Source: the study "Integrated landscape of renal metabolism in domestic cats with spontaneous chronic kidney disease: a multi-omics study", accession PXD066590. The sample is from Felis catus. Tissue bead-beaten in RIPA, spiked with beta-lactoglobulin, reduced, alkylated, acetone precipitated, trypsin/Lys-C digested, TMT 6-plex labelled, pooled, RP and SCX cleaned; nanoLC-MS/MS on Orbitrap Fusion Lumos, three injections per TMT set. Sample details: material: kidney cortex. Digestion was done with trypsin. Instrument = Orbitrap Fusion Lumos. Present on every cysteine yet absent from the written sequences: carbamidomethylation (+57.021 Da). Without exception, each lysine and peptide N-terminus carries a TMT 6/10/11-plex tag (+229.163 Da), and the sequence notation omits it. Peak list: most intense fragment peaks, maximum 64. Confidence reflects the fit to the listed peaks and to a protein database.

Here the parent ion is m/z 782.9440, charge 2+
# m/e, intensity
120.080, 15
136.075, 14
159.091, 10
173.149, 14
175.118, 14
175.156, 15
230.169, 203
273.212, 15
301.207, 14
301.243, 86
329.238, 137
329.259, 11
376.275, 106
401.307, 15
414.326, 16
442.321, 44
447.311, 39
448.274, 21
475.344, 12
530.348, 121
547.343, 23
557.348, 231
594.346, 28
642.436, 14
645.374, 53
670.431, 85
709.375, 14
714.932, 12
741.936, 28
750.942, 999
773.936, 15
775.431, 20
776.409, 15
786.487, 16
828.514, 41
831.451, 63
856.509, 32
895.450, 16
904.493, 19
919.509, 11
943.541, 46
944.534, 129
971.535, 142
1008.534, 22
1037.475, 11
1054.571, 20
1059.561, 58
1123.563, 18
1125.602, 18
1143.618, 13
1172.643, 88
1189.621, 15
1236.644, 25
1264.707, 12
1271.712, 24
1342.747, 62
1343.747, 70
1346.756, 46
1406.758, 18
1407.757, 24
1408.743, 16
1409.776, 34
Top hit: VIDLWDM(ox)AK
Confidence in the match: secure, 99%
Modifications: oxidation on M7
Molecular formula: C66[13C]8H119N13[15N]2O19S
Calculated monoisotopic mass: 1563.8736 Da
Matched intensity: 81%
Bond coverage: 8 of 8
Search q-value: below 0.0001
Organism: Felis catus
Observed mass: 1563.873 Da
Order not shown by the fragments: none
Identified fragments:
750.942,p-CH4SO^2
557.348,b3
230.169,intact tag
971.535,b6
329.238,b1
944.534,y6-CH4SO
530.348,y3-CH4SO
376.275,y1
1172.643,y8-CH4SO
301.243,a1
670.431,b4
831.451,y5-CH4SO
1059.561,y7-CH4SO
645.374,y4-CH4SO
943.541,a6
442.321,b2
828.514,a5
447.311,y2
856.509,b5
594.346,y3
1236.644,y8
1008.534,y6
1054.571,b7-CH4SO
1123.563,y7
895.450,y5
414.326,a2
773.936,p-H2O^2
642.436,a4
709.375,y4
159.091,immonium W